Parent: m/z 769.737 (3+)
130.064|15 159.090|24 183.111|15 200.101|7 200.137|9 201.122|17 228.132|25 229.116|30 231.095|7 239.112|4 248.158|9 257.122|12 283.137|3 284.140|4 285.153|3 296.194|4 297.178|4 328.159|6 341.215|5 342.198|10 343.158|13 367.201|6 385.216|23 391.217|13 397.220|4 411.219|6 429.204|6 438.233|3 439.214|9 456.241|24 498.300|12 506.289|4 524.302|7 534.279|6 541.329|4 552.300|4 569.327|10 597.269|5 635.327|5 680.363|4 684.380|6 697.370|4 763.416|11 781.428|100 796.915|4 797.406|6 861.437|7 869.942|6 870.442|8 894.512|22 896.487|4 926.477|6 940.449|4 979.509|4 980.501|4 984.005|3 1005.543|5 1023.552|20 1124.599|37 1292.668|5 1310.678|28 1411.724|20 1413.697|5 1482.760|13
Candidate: (cam)-AVIDAAETRHSPLLNPYNLR, probability 0.25 or anything else, probability 0.75
What each peak is: 200.14 -> a2; 228.13 -> b2; 341.22 -> b3; 385.22 -> y3-NH3; 438.23 -> b4-H2O; 456.24 -> b4; 926.48 -> y16 2+; 984.01 -> y17 2+

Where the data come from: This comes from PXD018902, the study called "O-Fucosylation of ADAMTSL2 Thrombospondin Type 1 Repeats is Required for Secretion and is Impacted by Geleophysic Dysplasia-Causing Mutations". In terms of species, the sample is from Mus musculus. Experimental condition: strain: HEK293T (expression host); material: purified recombinant ADAMTSL2-Myc-6xHis protein. The digest was prepared with trypsin. The instrument in this experiment was Q Exactive; ions were fragmented by HCD.